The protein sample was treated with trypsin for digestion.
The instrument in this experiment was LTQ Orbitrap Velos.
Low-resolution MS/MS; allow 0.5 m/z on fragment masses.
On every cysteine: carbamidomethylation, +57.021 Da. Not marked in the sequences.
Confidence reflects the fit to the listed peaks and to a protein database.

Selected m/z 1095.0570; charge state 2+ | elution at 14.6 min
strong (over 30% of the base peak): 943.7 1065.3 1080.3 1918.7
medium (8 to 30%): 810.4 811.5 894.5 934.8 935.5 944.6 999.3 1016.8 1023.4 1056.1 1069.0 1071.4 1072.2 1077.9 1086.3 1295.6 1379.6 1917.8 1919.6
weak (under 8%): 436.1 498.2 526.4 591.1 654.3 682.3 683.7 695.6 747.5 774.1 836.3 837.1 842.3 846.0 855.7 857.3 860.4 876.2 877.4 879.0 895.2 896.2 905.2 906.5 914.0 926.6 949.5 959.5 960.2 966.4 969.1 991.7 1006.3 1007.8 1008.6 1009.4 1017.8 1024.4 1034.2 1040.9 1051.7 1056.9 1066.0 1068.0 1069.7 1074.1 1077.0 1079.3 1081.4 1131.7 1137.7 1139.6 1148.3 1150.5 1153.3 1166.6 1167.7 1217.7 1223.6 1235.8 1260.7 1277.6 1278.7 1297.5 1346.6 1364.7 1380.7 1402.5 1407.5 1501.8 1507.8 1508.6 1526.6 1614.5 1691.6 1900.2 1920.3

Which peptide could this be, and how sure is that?
SSEPVQHEESIRKPSPEPR - confident, 99%

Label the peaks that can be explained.
498.2: y4; 682.3: y6; 810.4: y7; 877.4: b8-NH3; 894.5: b8; 943.7: y16 2+; 949.5: y8-NH3; 966.4: y8; 1006.3: b9-NH3; 1023.4: b9; 1024.4: b9 13C; 1086.3: precursor-H2O 2+; 1166.6: y10; 1167.7: y10 13C; 1223.6: b11; 1277.6: y11-H2O; 1295.6: y11; 1379.6: b12; 1380.7: b12 13C; 1507.8: b13; 1917.8: b17

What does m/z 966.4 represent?
It is y8 at m/z 966.4: the last 8 residues (RKPSPEPR), charge 1+.

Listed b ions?
b8, b9, b11, b12, b13 and b17.

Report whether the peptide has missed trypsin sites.
1 found, after R12.

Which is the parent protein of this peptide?
Tight junction protein 2 (TJP2, Q9UDY2), residues 952 to 970.